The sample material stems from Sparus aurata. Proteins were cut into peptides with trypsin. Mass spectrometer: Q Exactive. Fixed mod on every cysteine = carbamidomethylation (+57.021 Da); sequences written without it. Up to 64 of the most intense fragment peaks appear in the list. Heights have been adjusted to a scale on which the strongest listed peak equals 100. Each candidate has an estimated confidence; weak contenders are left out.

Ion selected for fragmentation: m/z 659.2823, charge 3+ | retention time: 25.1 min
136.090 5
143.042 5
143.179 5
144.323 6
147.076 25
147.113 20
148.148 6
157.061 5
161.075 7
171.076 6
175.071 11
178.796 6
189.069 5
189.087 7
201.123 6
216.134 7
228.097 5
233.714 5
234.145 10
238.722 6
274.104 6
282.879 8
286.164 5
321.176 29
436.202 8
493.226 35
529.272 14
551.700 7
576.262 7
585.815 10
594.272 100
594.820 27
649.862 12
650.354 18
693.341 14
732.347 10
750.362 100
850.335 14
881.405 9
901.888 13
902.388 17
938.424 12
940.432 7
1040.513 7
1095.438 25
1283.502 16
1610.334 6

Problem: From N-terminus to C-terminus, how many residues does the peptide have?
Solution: Residues: 20.

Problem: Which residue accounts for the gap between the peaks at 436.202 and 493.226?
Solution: The gap amounts to 57.024; the matching residue is glycine (G) at residue mass 57.021.

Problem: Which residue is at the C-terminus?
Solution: K = lysine.

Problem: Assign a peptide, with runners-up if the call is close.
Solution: SSSEDRGMSTGMGVTGDSSK 0.99

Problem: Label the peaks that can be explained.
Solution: y8 750.362; y6 594.272; y5 493.226; y3 321.176; a2 147.076; b11 1095.438; y1 147.113; b13 1283.502; b8 850.335; y7 693.341; y10 938.424; b2 175.071; y2 234.145; y8-H2O 732.347; y9 881.405; y4 436.202; y6-H2O 576.262; y2-H2O 216.134; GM-CO internal 161.075; ST internal 189.087; TGD internal 274.104; ST-H2O internal 171.076; VT internal 201.123; GM internal 189.069; b2-H2O 157.061

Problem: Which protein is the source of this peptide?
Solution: Family with sequence similarity 83 member Hb (fam83hb, A0A671UF93), residues 1050 to 1069.

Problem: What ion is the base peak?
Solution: m/z 750.362 corresponds to y8, i.e. the last 8 residues (GVTGDSSK), charge 1+.

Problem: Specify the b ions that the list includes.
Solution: b2, b8, b11 and b13.

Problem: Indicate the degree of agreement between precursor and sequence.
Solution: The calculated m/z is 659.2826, so the error is -0.4 ppm.